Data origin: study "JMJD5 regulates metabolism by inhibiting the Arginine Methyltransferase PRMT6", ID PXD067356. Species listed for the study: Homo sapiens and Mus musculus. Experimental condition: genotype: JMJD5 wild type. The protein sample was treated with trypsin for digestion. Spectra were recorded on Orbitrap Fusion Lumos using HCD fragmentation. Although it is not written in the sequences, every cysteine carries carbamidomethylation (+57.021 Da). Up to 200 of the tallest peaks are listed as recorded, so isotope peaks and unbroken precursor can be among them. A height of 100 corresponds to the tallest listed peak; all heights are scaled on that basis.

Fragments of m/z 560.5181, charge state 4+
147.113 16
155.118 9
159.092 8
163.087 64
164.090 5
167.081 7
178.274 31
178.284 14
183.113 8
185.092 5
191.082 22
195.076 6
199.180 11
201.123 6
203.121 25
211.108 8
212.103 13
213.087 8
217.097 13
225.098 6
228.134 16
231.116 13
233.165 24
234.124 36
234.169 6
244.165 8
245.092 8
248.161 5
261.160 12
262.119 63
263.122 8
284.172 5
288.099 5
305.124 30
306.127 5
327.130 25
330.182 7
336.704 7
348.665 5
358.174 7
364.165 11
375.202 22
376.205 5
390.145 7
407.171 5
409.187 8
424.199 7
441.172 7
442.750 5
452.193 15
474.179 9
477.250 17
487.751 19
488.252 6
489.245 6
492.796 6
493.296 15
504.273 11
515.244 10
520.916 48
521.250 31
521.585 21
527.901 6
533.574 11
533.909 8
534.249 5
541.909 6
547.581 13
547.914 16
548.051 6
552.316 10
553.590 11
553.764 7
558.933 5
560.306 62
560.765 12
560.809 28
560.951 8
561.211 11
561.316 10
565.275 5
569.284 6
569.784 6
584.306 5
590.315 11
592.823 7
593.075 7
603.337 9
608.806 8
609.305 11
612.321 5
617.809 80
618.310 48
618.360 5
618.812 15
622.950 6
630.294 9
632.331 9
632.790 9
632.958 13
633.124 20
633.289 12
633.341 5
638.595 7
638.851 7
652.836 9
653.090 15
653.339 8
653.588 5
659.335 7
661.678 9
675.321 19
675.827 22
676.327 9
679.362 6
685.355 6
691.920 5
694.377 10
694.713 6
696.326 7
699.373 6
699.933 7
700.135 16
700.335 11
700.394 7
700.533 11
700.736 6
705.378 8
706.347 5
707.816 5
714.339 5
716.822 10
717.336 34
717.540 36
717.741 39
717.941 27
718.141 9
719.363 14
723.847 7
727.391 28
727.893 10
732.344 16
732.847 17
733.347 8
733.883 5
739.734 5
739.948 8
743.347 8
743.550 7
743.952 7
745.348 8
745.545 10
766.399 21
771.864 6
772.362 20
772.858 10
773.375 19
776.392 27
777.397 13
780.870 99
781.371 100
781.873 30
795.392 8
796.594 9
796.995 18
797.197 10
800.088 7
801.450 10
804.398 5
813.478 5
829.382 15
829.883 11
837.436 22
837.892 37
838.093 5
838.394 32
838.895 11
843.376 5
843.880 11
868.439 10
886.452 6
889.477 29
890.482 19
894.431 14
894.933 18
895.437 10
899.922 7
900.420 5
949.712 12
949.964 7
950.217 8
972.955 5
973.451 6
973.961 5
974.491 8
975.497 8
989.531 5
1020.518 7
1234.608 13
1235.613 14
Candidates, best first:
1. [Carbamyl]-FNFLNPNDPYHAYYRHK | 70%
Precursor neutral mass: 2238.043 Da
Ions assigned: 147.11 y1; 163.09 a1; 164.09 a1 M+1; 191.08 b1; 284.17 y2; 288.10 b2-NH3; 305.12 b2; 306.13 b2 M+1; 327.13 int PND; 375.20 int NFL; 376.21 int NFL M+1; 424.20 a3; 441.17 int NPND; 452.19 b3; 487.75 y7++; 488.25 y7++ M+1; 489.25 int NFLN; 520.92 y12+++; 521.25 y12+++ M+1; 521.59 y12+++ M+2; 565.28 b4; 569.28 y8++; 569.78 y8++ M+1; 603.34 y4; 617.81 y9++; 618.31 y9++ M+1; 618.81 y9++ M+2; 675.32 y10++; 675.83 y10++ M+1; 676.33 y10++ M+2; 732.34 y11++; 732.85 y11++ M+1; 733.35 y11++ M+2; 766.40 y5; 771.86 y12-H2O++; 772.36 y12-NH3++; 772.86 y12-NH3++ M+1; 780.87 y12++; 781.37 y12++ M+1; 781.87 y12++ M+2; 829.38 y13-NH3++; 829.88 y13-NH3++ M+1; 837.44 y6; 837.89 y13++; 838.39 y13++ M+1; 838.90 y13++ M+2; 894.43 y14++; 894.93 y14++ M+1; 895.44 y14++ M+2; 974.49 y7; 975.50 y7 M+1; 1234.61 y9; 1235.61 y9 M+1